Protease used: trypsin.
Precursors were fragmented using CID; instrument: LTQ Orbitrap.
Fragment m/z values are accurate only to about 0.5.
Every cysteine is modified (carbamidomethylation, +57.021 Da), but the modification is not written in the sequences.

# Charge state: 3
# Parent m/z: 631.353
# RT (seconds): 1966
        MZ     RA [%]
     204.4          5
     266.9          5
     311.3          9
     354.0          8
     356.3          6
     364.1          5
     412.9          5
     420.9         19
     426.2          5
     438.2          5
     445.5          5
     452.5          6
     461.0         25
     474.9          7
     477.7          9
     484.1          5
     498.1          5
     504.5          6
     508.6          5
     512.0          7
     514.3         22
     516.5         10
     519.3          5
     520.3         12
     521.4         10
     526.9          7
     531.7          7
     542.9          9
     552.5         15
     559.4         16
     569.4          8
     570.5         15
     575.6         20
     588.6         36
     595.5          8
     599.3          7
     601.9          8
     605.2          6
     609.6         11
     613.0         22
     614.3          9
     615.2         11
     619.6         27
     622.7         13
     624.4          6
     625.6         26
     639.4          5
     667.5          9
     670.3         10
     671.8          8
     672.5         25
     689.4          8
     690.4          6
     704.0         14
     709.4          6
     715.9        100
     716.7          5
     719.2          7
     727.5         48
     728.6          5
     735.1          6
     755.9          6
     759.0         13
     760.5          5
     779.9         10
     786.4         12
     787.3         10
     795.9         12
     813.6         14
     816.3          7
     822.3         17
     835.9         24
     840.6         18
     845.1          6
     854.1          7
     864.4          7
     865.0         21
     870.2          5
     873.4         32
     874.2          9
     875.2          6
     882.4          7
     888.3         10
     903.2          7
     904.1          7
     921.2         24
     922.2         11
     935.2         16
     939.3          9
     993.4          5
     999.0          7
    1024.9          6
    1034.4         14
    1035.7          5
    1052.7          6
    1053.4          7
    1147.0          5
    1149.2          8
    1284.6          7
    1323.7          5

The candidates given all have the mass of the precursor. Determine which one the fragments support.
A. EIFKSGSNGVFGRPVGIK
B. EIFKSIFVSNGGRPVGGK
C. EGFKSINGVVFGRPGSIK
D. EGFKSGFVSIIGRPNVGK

D
Compare the matched b and y ions: 6 for A, 13 for B, 6 for C and 19 for D.

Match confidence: high
Matched peaks:
m/z 715.9: y14++
m/z 727.5: y7+
m/z 588.6: y17+++
m/z 873.4: b17++
m/z 625.6: precursor-H2O+++
m/z 672.5: y13++
m/z 514.3: y5+
m/z 420.9: y8++
m/z 840.6: y8+
m/z 570.5: y11++
m/z 779.9: y15++
m/z 670.3: y6+
m/z 477.7: y9++ or y14+++
m/z 526.9: b10++
m/z 882.4: y17++
m/z 1052.7: b10+
m/z 728.6: y7+ M+1
m/z 204.4: y2+